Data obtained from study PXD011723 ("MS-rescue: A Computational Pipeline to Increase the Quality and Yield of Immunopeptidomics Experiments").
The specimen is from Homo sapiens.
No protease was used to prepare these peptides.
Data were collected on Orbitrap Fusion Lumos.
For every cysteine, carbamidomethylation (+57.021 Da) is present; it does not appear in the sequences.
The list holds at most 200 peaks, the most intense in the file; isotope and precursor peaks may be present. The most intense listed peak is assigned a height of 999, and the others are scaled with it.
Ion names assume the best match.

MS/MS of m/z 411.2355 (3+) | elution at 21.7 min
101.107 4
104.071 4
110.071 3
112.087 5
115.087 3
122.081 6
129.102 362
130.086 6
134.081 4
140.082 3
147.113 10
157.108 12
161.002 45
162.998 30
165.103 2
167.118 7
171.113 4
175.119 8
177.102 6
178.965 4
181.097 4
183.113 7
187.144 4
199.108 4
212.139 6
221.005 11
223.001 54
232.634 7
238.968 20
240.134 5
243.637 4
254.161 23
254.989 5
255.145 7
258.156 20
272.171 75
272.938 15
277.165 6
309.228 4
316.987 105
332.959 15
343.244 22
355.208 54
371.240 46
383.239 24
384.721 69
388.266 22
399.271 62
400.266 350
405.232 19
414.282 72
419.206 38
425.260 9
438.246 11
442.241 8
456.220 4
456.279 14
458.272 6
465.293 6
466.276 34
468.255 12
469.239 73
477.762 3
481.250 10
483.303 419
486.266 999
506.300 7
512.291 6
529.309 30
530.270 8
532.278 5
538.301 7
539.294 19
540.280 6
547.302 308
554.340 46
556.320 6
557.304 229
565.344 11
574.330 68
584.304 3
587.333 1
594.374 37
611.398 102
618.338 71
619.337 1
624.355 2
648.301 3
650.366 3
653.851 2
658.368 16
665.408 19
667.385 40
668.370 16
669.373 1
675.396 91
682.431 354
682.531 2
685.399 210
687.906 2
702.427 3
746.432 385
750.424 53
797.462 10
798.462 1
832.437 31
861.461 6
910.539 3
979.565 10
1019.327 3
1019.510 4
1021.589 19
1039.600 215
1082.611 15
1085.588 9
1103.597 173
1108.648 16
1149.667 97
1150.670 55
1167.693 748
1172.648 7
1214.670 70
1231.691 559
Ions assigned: 147.113: y1 | 400.266: y3 | 547.302: y4 | 675.396: y5 | 746.432: y6 | 861.461: y7 | 538.301: y9(2+) | 258.156: b2 | 371.240: b3 | 486.266: b4 | 243.637: b4(2+) | 557.304: b5 | 685.399: b6 | 832.437: b7 | 1085.588: b9 | 129.102: y1-18 | 130.086: y1-17 | 383.239: y3-17 | 483.303: y4-64 | 530.270: y4-17 | 611.398: y5-64 | 658.368: y5-17 | 682.431: y6-64 | 797.462: y7-64 | 910.539: y8-64 | 506.300: y9-64(2+) | 468.255: b4-18 | 469.239: b4-17 | 539.294: b5-18 | 540.280: b5-17 | 667.385: b6-18 | 668.370: b6-17 | 1021.589: b9-64 | 343.244: a3 | 458.272: a4 | 529.309: a5 | 405.232: precursor-18(3+) | 1231.691: precursor | 254.161: int. PR | 101.107: imm K | 112.087: imm R-17 | 669.373: b6-17 M+1 | 798.462: y7-64 M+1
Match: RTLDAKM[Oxidation]PRK
Certainty: very high
Modified residues: oxidation on M7 | Elemental formula: C51H94N18O15S | Monoisotopic mass: 1230.6867 Da | Precursor mass error: -1.6 ppm | Bonds covered: 8 of 9 | From protein: La-related protein 1 (LARP1, Q6PKG0) | Protein positions: 808-817 | Observed mass: 1230.685 Da | Residues the ladder does not order: P8-R9